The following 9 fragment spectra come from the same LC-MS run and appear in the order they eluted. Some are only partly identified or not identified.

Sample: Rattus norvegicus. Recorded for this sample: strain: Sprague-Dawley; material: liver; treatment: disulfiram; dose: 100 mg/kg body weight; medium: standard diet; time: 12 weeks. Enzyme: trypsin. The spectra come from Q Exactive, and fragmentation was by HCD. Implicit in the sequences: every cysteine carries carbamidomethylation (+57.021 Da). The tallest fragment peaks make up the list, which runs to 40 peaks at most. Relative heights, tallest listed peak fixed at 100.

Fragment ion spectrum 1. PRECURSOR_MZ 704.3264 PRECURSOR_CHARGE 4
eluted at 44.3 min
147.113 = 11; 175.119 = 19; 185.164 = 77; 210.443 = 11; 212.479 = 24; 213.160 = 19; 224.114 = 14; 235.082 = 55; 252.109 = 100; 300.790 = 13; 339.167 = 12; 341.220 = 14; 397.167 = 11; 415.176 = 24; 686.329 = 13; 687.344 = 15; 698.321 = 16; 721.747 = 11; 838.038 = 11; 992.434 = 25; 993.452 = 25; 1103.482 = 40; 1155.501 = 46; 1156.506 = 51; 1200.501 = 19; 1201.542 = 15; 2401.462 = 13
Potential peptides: unknown
Precursor neutral mass: 2813.276 Da

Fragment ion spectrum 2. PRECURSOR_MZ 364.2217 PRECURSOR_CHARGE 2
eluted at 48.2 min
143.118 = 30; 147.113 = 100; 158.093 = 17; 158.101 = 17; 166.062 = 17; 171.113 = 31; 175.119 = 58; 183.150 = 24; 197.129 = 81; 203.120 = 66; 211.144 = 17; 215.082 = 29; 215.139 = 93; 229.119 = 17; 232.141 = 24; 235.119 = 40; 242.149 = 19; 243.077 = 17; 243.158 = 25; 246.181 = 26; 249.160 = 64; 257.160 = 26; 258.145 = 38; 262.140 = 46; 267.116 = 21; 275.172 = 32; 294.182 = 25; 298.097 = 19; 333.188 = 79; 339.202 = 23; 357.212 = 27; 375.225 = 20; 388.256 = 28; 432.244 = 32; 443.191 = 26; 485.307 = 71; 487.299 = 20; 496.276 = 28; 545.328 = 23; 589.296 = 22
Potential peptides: no reliable match
Precursor neutral mass: 726.429 Da

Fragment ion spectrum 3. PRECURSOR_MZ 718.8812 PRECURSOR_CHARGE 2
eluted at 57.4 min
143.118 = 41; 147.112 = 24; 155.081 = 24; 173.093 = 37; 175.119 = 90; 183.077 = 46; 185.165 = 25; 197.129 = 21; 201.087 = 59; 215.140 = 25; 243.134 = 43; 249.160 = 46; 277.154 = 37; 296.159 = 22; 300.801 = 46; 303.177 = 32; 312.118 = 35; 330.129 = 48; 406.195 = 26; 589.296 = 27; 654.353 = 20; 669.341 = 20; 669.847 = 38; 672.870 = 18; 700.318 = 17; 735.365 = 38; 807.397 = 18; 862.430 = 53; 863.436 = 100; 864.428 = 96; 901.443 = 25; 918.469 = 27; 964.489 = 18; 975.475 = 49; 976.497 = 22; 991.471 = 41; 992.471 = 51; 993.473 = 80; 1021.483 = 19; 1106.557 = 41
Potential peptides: unidentified
Precursor neutral mass: 1435.748 Da

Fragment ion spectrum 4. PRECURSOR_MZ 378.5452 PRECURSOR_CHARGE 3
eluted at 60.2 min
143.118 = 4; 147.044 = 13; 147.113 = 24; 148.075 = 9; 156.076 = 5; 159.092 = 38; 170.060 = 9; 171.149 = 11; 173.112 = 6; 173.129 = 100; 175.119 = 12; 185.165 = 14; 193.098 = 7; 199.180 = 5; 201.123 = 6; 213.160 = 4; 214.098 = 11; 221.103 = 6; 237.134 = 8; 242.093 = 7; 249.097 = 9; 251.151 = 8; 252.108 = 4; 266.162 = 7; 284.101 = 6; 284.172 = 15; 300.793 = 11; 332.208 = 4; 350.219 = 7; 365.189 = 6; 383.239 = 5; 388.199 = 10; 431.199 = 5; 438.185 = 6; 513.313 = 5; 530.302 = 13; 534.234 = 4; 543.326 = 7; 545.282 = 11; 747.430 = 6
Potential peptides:
- SIWNHIVHK, likely
Precursor neutral mass: 1132.614 Da
Peaks accounted for: 173.129 = a2 | 159.092 = immonium W | 147.113 = y1 | 284.172 = y2 | 185.165 = int. IV-CO | 237.134 = int. VH | 251.151 = int. HI | 266.162 = y2-H2O | 350.219 = int. HIV | 438.185 = int. WNH | 201.123 = b2 | 747.430 = y6 | 383.239 = y3 | 252.108 = int. NH | 213.160 = int. IV

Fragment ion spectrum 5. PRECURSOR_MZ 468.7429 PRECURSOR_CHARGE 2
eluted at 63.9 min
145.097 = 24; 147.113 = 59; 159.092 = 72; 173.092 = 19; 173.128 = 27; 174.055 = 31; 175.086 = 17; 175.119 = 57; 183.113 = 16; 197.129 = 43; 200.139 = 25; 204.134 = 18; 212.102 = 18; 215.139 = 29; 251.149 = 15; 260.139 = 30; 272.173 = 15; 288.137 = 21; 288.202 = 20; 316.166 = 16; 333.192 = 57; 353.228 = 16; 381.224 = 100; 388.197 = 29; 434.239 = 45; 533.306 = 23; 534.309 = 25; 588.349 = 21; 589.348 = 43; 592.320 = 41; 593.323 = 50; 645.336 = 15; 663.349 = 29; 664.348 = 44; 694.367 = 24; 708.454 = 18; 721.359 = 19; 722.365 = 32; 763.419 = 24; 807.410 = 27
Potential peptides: unidentified
Precursor neutral mass: 935.471 Da

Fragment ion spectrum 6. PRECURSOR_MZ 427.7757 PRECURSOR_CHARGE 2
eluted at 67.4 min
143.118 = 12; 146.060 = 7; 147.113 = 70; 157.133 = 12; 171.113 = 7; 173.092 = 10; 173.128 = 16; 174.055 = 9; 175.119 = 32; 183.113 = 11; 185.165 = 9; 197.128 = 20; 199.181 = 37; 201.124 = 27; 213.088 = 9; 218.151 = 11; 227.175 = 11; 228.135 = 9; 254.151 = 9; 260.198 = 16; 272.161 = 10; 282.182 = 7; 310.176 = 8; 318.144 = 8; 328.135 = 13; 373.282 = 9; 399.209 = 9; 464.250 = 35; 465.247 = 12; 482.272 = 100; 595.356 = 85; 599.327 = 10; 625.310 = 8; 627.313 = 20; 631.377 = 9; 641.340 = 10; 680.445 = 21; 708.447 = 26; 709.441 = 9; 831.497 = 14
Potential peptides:
- RLPDLIK, possible
Precursor neutral mass: 853.537 Da
Peaks accounted for: 482.272 = b4 | 595.356 = b5 | 147.113 = y1 | 199.181 = int. LI-CO | 708.447 = b6 | 680.445 = a6 | 260.198 = y2 | 465.247 = b4-NH3 | 227.175 = int. LI | 213.088 = int. PD | 373.282 = y3

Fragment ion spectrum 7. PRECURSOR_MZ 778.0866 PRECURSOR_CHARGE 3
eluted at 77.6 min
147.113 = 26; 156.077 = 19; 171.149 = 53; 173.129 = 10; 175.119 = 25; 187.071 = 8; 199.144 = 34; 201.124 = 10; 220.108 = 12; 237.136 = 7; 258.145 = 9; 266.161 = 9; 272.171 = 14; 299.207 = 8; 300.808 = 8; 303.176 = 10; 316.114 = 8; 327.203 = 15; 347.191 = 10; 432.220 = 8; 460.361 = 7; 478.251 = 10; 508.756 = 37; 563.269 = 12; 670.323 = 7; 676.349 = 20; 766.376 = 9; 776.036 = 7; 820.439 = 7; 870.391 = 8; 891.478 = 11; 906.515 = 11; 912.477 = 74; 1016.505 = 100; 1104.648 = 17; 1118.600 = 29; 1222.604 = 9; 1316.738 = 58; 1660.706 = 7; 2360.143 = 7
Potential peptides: unassigned
Precursor neutral mass: 2331.238 Da

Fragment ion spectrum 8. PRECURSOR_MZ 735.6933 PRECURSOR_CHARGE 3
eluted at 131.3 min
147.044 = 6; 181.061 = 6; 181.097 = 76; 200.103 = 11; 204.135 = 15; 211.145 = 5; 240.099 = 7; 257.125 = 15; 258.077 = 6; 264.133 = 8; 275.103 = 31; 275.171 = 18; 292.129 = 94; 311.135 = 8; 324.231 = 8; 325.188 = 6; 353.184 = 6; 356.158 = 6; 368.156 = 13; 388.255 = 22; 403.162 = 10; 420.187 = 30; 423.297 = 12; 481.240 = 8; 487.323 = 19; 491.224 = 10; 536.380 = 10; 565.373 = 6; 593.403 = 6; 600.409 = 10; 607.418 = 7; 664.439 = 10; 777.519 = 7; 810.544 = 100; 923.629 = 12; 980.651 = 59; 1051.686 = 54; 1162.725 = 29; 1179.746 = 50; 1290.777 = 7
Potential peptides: none found
Precursor neutral mass: 2204.058 Da
Several fragments fit a peptide of similar m/z: YQQAGLPLIVLAGK (2+, m/z 735.94): 204.135 = y2 | 275.171 = y3 | 292.129 = b2 | 388.255 = y4 | 420.187 = b3 | 487.323 = y5 | 491.224 = b4 | 600.409 = y6 | 810.544 = y8 | 923.629 = y9 | 980.651 = y10 | 1051.686 = y11 | 1179.746 = y12

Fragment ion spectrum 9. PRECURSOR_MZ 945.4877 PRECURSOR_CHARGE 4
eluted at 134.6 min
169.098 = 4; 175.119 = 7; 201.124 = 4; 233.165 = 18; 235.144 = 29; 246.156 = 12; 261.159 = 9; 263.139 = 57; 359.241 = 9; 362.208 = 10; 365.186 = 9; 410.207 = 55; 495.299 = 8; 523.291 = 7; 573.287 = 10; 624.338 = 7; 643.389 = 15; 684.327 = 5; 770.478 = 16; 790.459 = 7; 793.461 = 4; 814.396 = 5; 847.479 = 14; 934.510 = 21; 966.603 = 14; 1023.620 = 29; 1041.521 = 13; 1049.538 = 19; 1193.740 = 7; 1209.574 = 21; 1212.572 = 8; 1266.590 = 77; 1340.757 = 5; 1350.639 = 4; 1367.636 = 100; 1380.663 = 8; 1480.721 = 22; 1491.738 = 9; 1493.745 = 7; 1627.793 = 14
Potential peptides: no peptide assigned
Precursor neutral mass: 3777.922 Da
Several fragments fit a peptide of similar m/z: YVFITGCDSGFGNLLAR (2+, m/z 945.47): 175.119 = y1 | 246.156 = y2 | 263.139 = b2 | 359.241 = y3 | 410.207 = b3 | 523.291 = b4 | 624.338 = b5 | 643.389 = y6 | 790.459 = y7 | 847.479 = y8 | 934.510 = y9 | 1049.538 = y10 | 1209.574 = y11 | 1266.590 = y12 | 1367.636 = y13 | 1480.721 = y14 | 1627.793 = y15